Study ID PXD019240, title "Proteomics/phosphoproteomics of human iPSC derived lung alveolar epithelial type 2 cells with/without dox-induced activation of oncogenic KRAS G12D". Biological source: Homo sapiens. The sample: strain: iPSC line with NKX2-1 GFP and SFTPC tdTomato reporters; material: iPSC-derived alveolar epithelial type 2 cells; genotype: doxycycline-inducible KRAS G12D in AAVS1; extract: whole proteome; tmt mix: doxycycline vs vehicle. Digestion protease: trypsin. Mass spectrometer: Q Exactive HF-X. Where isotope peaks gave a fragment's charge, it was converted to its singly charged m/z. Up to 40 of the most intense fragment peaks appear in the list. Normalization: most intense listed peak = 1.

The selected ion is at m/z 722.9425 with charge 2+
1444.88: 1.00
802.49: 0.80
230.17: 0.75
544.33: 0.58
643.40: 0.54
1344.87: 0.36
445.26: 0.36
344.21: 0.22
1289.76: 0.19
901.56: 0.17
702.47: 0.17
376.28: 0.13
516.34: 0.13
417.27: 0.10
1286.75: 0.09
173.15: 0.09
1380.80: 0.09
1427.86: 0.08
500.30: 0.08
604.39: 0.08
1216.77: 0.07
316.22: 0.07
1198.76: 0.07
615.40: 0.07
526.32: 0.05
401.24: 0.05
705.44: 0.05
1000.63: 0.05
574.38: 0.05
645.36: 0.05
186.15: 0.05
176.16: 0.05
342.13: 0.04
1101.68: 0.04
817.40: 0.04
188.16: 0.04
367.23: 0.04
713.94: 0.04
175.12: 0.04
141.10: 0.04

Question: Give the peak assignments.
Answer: y1 +K[TMT6plex] (376.28) | y2 +K[Succinyl] (604.39) | y3 +T (705.44) | y4 +P (802.49) | y5 +V (901.56) | y6 +V (1000.63) | y7 +T (1101.68) | b1 +[TMT6plex]-N (344.21) | b2 +T (445.26) | b3 +V (544.33) | b4 +V (643.40) | b3-H2O (526.32) | a1 (316.22) | a2 (417.27) | a3 (516.34) | a4 (615.40) | precursor-H2O(2+) (713.94) | precursor (1444.88) | whole tag (230.17)

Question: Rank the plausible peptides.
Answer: [TMT6plex]-NTVVPTK[Succinyl]K[TMT6plex] (90%)